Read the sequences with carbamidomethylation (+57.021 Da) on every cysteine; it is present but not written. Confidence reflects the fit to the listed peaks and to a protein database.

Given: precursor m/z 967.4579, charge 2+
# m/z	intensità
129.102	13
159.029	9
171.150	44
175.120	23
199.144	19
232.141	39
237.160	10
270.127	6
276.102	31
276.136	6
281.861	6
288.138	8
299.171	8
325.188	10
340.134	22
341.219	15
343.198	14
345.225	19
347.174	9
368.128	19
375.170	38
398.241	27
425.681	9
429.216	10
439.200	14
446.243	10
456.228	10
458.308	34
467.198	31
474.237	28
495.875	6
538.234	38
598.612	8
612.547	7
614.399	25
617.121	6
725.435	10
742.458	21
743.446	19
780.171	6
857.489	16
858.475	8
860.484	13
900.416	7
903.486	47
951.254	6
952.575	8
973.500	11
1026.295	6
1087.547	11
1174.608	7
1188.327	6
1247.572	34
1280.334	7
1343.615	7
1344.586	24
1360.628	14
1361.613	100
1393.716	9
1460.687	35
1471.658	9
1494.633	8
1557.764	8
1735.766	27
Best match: VVSGMVNCNDDQ[+0.9840]GVLLGR
Match confidence: 0.75
Other contenders: VVSGMVNCN[+0.9840]DDQGVLLGR, 0.25
Precursor neutral mass: 1932.901 Da
Peaks accounted for, taking the likeliest candidate: 175.120 (y1+) | 232.141 (y2+) | 345.225 (y3+) | 458.308 (y4+) | 614.399 (y6+) | 743.446 (y7+) | 858.475 (y8+) | 973.500 (y9+) | 1087.547 (y10+) | 1247.572 (y11+) | 1361.613 (y12+) | 1460.687 (y13+) | 1735.766 (y16+) | 199.144 (b2+) | 343.198 (b4+) | 474.237 (b5+) | 1343.615 (y12-H2O+) | 1344.586 (y12-NH3+) | 325.188 (b4-H2O+) | 456.228 (b5-H2O+) | 171.150 (a2+) | 446.243 (a5+) | 276.102 (internal SGM) | 288.138 (internal GMV) | 375.170 (internal VSGM)

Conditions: Sample organism: Homo sapiens. Proteolysis: trypsin. Fragmentation method: HCD.